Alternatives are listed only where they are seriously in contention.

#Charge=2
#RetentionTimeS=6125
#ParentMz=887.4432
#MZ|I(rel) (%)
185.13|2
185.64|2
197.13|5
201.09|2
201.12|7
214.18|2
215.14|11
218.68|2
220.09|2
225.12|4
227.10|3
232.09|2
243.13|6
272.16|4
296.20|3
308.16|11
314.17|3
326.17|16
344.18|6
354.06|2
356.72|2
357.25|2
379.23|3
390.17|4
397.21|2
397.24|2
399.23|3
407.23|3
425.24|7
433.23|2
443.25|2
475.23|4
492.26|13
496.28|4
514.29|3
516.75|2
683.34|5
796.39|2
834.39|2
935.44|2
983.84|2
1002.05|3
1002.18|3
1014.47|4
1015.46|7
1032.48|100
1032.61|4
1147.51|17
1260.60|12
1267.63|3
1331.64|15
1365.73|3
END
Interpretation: EITVALDPTNNNPGYR [99%]
PTMs: none; Elemental formula: C76H120N22O27; Calculated monoisotopic mass: 1772.8693 Da; Matched intensity: 76%; Source protein: CRISPR-associated protein, CT1133 family (CT1133, Q8KDC1); Residues: 472-487; Taxon: Chlorobaculum tepidum; Measured neutral mass: 1772.872 Da; Order not fixed by the main ion series: E1-I2, P13-R16
Ions assigned: internal-AL 185.13, internal-TV 201.12, a2 215.14, b2-H2O 225.12, b2 243.13, internal-TVA 272.16, b3-H2O 326.17, b3 344.18, internal-ALDP 397.21, internal-VALD 399.23, b4-H2O 425.24, b4 443.25, y4-NH3 475.23, y4 492.26, b5-H2O 496.28, b5 514.29, y9²⁺ 516.75, y7 834.39, y8 935.44, y9-H2O 1014.47, y9-NH3 1015.46, y9 1032.48, y10 1147.51, y11 1260.60, y12 1331.64

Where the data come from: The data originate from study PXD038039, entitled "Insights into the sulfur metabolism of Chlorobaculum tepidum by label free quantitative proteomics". Organism(s): Chlorobaculum tepidum TLS. Protein cleavage by trypsin. MS2 fragmentation method: HCD.